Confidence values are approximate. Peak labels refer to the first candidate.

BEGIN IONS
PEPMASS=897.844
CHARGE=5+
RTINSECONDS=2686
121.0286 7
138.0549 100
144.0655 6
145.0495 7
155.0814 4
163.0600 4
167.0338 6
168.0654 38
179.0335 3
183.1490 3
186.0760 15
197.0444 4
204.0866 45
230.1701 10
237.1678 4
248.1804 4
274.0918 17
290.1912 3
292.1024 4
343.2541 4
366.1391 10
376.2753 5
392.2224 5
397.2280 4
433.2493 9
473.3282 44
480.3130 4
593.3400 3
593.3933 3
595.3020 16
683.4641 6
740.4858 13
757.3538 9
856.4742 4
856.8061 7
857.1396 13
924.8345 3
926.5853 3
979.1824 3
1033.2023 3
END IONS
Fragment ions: no ion series assigned
Putative peptide: unidentified
Neutral mass: 4484.184 Da

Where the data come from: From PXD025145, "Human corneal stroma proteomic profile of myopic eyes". This sample is of Homo sapiens origin. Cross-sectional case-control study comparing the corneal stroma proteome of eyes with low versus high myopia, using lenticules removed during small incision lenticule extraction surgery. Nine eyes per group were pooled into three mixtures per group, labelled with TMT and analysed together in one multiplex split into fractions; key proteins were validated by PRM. Proteins were digested with trypsin. These are HCD spectra acquired on Q Exactive.